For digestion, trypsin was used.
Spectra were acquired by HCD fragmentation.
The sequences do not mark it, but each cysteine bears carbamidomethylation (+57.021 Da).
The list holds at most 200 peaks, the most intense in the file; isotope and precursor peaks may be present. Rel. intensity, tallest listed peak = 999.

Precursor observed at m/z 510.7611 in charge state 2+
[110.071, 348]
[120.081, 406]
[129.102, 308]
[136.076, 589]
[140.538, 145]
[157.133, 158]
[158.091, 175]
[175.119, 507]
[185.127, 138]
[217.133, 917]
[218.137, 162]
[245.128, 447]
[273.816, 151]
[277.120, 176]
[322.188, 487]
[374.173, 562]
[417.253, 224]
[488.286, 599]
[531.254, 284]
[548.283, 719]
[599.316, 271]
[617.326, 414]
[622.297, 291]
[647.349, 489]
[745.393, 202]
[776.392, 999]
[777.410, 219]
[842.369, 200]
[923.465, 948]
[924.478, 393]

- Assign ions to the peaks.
  175.119 y1 +R, 322.188 y2 +F, 548.283 y4 +PE, 647.349 y5 +V, 776.392 y6 +E, 923.465 y7 +F, 245.128 b2 +PF, 374.173 b3 +E, 158.091 y1-NH3, 531.254 y4-NH3, 217.133 a2, 277.120 internal-FE, 120.081 immonium F, 218.137 a2 13C

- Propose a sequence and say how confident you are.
  PFEVPEFR, 0.99

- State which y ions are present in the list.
  y1, y2, y4, y5, y6 and y7.

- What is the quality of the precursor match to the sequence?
  Error 0.0 ppm vs. calculated m/z 510.7611.